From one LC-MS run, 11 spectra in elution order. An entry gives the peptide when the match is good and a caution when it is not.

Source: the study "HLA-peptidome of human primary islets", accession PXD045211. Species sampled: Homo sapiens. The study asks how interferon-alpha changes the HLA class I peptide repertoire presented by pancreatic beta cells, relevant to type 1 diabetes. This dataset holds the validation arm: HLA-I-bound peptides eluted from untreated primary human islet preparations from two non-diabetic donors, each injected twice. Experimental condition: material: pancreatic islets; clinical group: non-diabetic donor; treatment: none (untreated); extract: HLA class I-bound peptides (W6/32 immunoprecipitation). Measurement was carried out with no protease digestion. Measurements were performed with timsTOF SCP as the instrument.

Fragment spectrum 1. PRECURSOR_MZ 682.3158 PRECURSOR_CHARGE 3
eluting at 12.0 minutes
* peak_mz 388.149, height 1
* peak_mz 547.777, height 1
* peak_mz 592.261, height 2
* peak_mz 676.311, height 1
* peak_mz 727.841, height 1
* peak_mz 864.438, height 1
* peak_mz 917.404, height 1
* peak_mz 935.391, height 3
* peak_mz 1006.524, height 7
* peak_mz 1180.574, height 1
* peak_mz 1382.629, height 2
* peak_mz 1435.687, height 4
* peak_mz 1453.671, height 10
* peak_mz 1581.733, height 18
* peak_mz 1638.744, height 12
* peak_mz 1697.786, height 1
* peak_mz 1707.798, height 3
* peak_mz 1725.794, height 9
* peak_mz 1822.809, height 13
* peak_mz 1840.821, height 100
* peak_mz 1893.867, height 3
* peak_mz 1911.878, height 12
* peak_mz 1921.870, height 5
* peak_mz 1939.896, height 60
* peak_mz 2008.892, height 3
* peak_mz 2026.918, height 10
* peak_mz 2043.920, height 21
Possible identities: no reliable match

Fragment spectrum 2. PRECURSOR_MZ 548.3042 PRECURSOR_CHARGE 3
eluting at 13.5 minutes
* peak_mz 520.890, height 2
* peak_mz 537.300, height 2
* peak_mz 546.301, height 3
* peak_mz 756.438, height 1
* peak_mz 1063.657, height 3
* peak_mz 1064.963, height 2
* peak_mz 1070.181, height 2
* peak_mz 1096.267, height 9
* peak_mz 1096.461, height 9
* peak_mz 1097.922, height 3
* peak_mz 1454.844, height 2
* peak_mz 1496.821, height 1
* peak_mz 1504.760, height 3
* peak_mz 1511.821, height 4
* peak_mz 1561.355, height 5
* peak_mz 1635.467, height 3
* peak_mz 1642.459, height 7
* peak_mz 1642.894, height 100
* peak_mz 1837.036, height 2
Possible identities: no confident match

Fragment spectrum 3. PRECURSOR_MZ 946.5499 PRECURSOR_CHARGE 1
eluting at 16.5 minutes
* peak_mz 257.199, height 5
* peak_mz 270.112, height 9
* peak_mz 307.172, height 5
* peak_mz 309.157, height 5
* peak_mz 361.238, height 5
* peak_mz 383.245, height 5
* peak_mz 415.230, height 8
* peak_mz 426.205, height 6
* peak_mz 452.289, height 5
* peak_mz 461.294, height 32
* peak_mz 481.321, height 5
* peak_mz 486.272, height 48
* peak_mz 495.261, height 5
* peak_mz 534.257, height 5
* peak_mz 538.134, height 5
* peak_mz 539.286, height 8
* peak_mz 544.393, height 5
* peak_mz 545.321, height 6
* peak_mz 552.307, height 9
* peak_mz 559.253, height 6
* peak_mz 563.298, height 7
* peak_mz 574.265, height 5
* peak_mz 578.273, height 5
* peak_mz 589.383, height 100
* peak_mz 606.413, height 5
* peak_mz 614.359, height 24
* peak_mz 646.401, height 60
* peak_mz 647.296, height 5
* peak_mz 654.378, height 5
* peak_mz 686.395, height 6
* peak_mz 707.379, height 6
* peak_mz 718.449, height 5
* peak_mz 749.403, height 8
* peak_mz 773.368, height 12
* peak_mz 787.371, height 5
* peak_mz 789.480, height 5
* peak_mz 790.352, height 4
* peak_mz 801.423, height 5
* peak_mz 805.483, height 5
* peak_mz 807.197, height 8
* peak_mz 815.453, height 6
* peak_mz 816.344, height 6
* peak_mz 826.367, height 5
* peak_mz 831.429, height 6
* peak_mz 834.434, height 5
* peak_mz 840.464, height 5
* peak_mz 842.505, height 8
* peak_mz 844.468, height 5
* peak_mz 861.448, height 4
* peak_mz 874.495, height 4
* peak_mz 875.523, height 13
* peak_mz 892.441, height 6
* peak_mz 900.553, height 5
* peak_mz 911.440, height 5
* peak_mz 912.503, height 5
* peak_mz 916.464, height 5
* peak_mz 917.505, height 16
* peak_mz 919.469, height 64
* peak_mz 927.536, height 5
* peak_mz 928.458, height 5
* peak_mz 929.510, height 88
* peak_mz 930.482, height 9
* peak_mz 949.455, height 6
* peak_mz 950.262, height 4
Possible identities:
  FGKKKGPNA, probability 90%
Backbone bonds with an ion: 4 of 8
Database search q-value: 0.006
Source protein: Ubiquitin-like FUBI-ribosomal protein eS30 fusion protein (FAU, P62861)
Location: 123-131
Labelled peaks:
internal KK 257.199
b4 461.294
y5 486.272
b5 589.383
y6 614.359
b6 646.401
b8-NH3 840.464
prec-NH3 929.510

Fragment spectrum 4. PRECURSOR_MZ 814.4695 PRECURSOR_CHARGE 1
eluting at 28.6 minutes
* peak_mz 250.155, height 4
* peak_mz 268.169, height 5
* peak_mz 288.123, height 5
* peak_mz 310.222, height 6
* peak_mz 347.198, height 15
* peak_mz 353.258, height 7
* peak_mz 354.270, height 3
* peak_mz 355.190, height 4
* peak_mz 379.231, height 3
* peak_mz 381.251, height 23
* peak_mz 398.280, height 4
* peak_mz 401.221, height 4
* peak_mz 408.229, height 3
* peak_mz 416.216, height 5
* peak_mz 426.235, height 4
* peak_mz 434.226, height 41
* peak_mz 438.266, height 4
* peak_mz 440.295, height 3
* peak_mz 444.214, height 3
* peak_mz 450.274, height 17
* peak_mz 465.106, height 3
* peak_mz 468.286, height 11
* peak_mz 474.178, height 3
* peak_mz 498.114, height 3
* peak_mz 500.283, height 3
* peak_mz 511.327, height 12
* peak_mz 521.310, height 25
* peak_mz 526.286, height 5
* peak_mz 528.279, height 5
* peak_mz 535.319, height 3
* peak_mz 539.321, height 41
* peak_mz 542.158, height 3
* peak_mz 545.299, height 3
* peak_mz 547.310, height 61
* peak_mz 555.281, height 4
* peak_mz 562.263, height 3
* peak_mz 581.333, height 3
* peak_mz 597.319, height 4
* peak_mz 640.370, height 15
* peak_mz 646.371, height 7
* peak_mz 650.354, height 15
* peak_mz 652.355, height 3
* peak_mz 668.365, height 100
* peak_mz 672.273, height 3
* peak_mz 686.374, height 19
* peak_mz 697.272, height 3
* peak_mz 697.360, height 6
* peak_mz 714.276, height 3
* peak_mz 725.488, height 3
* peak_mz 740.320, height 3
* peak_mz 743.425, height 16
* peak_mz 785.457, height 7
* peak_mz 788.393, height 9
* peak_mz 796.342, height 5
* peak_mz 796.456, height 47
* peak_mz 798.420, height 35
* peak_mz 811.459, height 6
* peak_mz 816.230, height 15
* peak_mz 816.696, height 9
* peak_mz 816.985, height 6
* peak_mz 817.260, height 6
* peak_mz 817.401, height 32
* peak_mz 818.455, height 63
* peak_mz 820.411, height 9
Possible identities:
  APVISAEK, probability 99%
Backbone bonds with an ion: 7 of 7
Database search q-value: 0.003
Labelled peaks:
b3 268.169
internal SAE 288.123
y3 347.198
a4 353.258
b4 381.251
y4-H2O 416.216
y4 434.226
a5 440.295
b5-H2O 450.274
b5 468.286
a6 511.327
b6-H2O 521.310
b6 539.321
y5 547.310
internal PVISAE 597.319
a7 640.370
y6 646.371
b7-H2O 650.354
b7 668.365
y7 743.425
prec-H2O 796.456

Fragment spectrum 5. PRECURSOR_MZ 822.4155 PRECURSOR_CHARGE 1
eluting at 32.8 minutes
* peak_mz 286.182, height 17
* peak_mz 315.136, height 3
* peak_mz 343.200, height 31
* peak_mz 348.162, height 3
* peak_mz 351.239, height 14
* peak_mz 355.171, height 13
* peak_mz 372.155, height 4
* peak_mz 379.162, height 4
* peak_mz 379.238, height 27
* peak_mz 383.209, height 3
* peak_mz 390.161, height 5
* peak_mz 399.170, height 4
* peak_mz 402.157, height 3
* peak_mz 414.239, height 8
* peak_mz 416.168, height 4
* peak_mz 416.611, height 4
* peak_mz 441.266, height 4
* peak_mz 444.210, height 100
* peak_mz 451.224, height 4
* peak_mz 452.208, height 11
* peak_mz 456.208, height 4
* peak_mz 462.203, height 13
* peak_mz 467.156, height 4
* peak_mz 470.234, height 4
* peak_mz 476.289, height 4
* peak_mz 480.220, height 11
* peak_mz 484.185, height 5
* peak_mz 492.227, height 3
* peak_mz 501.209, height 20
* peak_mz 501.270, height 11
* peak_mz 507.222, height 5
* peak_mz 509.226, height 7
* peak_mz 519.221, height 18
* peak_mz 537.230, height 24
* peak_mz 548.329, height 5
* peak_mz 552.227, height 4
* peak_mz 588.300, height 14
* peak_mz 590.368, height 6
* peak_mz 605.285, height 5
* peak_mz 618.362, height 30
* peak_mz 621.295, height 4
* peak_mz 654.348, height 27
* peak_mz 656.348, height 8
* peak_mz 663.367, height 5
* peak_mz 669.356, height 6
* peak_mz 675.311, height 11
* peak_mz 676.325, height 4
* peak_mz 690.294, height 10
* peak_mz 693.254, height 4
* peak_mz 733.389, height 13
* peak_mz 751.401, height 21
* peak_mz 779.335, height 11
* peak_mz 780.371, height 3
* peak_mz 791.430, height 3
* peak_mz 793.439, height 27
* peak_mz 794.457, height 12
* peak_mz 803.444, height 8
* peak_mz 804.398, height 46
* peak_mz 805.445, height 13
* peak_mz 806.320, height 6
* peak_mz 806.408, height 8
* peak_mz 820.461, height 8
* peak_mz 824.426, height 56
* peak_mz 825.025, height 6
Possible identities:
  FSSSAGPGL, probability 95%
Backbone bonds with an ion: 6 of 8
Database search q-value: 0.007
Source protein: Keratin, type II cytoskeletal 7 (KRT7, P08729)
Location: 443-451
Labelled peaks:
y3 286.182
y4 343.200
y5 414.239
b5-H2O 462.203
b5 480.220
y6 501.270
b6-H2O 519.221
b6 537.230
y7 588.300
y8 675.311
y8 isotope 676.325
prec-H2O 804.398
Probably mixed in: APPLPAADA, 1+, precursor 822.45. Ions: b4 379.238, y5 444.210, b5 476.289, b7 618.362, y7 654.348, b8 733.389, y8 751.401

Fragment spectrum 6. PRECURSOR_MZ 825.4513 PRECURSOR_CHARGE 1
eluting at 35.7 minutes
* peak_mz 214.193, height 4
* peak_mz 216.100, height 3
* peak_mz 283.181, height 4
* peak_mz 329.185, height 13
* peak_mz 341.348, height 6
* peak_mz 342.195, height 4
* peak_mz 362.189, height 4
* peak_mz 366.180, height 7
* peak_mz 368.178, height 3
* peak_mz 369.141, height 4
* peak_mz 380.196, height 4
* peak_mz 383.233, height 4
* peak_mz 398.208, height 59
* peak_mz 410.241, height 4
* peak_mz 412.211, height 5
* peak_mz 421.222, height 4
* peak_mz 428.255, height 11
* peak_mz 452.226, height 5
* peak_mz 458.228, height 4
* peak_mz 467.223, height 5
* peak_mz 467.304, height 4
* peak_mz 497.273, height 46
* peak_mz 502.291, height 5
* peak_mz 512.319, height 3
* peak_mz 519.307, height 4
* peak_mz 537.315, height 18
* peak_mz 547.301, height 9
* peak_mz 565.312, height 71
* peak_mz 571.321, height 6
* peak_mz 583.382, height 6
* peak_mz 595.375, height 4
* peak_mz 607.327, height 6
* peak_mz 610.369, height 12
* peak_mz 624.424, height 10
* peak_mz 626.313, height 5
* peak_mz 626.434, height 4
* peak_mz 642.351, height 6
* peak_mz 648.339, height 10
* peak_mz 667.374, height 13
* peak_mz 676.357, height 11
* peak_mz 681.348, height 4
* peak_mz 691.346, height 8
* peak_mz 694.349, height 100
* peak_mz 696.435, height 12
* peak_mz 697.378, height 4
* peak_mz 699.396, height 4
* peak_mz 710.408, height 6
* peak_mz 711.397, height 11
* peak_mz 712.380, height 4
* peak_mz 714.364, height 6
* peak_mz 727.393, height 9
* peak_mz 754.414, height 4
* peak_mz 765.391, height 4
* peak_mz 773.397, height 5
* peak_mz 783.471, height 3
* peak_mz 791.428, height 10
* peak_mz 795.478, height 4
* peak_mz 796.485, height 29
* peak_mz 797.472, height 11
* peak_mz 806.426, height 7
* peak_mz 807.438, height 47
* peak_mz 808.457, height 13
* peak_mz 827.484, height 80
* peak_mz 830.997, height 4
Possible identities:
  AGSIVHEL, probability 95%
Backbone bonds with an ion: 7 of 7
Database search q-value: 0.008
Source protein: Asparagine--tRNA ligase, cytoplasmic (NARS1, O43776)
Location: 370-377
Labelled peaks:
b3 216.100
b4 329.185
internal VHE 366.180
y3-H2O 380.196
y3 398.208
b5-H2O 410.241
b5 428.255
y4 497.273
a6 537.315
b6-H2O 547.301
b6 565.312
y5 610.369
b7-H2O 676.357
b7 694.349
y6 697.378
y7 754.414
prec-H2O 807.438

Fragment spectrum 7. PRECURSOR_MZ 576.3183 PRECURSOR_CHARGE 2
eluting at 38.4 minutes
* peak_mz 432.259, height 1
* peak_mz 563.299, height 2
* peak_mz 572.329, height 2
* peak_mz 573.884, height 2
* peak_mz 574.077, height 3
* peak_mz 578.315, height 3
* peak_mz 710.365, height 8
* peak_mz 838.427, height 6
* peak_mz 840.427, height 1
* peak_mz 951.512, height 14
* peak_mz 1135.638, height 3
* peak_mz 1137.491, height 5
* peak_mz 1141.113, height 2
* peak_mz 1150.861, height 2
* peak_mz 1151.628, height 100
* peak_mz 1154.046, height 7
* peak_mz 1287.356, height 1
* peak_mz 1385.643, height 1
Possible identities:
  SLLQFMREK, probability 98%
Backbone bonds with an ion: 5 of 8
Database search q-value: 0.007
Source protein: E3 ubiquitin-protein ligase RNF213 (RNF213, Q63HN8)
Location: 739-747
Labelled peaks:
y3 432.259
y4 563.299
y5 710.365
y6 838.427
y7 951.512
prec 1151.628

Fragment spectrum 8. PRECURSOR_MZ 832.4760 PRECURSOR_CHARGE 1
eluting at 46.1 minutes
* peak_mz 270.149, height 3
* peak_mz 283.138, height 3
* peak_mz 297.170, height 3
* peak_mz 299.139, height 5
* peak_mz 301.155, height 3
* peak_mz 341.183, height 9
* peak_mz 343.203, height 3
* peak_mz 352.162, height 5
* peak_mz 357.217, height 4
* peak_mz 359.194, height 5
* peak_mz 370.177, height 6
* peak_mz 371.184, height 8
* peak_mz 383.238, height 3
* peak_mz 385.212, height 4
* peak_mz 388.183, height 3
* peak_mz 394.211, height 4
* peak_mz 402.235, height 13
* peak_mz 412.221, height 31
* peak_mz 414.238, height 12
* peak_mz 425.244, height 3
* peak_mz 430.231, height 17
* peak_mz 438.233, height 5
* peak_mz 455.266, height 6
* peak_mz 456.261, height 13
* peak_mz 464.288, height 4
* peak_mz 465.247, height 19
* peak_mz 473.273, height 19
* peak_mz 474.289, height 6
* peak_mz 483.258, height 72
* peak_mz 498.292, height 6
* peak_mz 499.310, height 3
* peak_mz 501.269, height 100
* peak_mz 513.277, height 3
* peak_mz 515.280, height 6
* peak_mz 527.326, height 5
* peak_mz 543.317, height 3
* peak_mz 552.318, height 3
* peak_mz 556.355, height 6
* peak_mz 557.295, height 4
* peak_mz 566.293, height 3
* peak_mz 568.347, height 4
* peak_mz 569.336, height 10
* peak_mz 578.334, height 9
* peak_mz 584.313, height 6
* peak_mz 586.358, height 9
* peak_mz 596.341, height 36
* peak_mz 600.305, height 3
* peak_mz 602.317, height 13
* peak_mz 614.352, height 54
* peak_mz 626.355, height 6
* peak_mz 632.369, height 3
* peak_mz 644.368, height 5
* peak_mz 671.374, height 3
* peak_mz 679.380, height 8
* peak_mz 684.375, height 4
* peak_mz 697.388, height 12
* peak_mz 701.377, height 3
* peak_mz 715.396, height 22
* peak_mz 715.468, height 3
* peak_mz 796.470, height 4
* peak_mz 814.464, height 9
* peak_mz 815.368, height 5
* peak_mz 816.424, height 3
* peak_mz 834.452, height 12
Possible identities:
  SLSAAAITV, probability 95%
Backbone bonds with an ion: 6 of 8
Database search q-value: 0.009
Source protein: Protein diaphanous homolog 1 (DIAPH1, O60610)
Location: 564-572
Labelled peaks:
internal SAAA 301.155
b4-H2O 341.183
internal LSAA 343.203
internal AAIT 357.217
b4 359.194
a5 402.235
b5-H2O 412.221
b5 430.231
a6 473.273
y5 474.289
b6-H2O 483.258
b6 501.269
y6-H2O 527.326
a7 586.358
b7-H2O 596.341
b7 614.352
y7 632.369
b8-H2O 697.388
b8 715.396
prec-H2O 814.464

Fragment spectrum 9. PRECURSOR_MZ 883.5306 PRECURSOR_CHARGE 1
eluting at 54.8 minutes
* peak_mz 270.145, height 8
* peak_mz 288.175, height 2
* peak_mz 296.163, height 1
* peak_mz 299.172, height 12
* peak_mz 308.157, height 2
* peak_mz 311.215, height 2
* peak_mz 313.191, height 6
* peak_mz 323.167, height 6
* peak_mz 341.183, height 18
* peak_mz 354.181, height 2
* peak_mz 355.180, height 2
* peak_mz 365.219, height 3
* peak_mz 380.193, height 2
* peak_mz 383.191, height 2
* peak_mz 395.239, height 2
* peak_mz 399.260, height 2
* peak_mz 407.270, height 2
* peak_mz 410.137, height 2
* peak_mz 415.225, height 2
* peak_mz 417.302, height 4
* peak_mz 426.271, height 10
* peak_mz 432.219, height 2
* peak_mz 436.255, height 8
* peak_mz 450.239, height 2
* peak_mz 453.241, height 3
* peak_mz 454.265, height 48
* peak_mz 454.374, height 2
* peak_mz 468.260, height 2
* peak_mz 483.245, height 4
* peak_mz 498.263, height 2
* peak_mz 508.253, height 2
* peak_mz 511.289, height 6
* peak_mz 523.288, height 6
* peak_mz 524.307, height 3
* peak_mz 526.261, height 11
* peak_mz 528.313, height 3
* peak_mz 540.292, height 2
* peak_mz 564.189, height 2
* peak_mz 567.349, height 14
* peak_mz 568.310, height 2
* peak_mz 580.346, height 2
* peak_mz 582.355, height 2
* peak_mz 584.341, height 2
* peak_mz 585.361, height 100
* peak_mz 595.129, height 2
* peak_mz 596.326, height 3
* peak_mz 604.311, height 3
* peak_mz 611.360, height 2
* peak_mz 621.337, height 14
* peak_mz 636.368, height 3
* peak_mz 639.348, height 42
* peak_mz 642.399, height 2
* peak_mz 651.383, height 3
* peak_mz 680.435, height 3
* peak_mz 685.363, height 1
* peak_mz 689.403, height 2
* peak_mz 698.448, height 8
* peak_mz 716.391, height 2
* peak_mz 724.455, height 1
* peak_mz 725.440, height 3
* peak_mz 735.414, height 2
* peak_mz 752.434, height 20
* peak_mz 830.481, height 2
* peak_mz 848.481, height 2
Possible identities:
  GQIPATALL, probability 90%
Backbone bonds with an ion: 5 of 8
Labelled peaks:
internal PAT 270.145
b3 299.172
internal PATA 341.183
y4-H2O 399.260
b5-NH3 450.239
internal PATAL 454.265
y6-H2O 567.349
b6 568.310
y6 585.361
a7 611.360
b7-H2O 621.337
b7 639.348
y7-H2O 680.435
y7 698.448
b8 752.434

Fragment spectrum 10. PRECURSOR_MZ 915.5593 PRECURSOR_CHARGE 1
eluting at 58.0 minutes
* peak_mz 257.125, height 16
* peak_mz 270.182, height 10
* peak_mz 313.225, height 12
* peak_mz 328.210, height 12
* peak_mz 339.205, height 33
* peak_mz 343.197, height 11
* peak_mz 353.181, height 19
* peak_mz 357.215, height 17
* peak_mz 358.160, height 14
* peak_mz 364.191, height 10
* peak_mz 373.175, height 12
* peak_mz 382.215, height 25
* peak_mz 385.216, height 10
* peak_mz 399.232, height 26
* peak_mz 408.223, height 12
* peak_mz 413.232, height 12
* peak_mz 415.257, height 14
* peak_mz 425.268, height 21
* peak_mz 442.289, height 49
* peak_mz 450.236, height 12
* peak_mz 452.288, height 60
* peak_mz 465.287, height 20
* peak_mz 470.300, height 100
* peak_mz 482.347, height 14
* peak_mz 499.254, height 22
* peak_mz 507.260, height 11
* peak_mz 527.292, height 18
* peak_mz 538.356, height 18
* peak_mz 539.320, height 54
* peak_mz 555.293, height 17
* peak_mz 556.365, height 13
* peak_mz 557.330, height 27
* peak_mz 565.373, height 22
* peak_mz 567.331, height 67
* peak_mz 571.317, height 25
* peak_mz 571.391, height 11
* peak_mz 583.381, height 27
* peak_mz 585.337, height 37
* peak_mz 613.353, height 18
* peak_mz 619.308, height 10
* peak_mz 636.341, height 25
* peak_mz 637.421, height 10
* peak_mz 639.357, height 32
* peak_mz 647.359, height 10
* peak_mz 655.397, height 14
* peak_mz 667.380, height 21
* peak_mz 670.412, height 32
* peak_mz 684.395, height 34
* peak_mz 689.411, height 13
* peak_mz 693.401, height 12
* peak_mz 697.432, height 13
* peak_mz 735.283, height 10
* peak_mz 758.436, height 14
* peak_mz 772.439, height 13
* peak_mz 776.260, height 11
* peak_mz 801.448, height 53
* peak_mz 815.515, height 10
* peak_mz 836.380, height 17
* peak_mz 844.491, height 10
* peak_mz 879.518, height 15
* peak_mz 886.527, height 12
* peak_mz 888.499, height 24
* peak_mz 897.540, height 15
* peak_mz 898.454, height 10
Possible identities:
  ALTALISQV, probability 95%
Backbone bonds with an ion: 5 of 8
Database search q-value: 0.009
Source protein: COP9 signalosome complex subunit 7b (COPS7B, Q9H9Q2)
Location: 26-34
Labelled peaks:
b4-H2O 339.205
b4 357.215
b5-H2O 452.288
b5 470.300
b6-H2O 565.373
b6 583.381
y6-NH3 613.353
b7 670.412
y8 844.491
prec-H2O 897.540

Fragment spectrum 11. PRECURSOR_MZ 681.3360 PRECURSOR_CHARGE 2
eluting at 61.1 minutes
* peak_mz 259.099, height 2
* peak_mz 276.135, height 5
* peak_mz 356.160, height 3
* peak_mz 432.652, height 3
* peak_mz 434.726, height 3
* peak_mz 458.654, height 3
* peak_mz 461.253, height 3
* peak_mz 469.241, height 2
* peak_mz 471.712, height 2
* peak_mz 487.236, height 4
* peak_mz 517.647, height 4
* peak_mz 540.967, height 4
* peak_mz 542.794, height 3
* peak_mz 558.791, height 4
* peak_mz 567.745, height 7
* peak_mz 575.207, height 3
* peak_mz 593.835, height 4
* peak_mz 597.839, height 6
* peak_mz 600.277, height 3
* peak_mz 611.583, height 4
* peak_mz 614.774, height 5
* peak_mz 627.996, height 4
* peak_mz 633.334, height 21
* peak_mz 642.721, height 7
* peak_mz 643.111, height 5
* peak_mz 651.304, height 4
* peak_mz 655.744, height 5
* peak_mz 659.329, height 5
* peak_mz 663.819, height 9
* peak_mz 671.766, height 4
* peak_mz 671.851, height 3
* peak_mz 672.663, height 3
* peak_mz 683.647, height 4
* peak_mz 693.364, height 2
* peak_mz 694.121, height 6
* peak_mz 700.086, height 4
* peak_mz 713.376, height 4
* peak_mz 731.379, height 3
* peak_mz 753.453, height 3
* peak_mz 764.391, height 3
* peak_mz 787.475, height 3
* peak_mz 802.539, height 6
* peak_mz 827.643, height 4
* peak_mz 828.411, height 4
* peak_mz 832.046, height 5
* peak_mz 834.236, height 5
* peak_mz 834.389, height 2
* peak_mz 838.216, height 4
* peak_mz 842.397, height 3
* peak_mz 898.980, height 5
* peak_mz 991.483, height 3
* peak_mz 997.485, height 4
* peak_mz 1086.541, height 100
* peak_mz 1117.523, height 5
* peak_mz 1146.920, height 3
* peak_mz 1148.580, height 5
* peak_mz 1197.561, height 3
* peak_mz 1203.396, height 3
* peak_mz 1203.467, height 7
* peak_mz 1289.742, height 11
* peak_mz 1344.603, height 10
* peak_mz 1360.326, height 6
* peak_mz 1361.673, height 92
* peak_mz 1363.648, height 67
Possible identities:
  FQPFLEMIHEA, probability 85%
  something else, probability 15%
Backbone bonds with an ion: 6 of 10
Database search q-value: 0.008
Source protein: Clusterin (CLU, P10909)
Location: 244-254
Labelled peaks:
b2-NH3 259.099
b2 276.135
y3 356.160
y4 469.241
y5 600.277
b5 633.334
internal PFLEMI 731.379
y7 842.397
y9 1086.541
y10-NH3 1197.561
prec 1361.673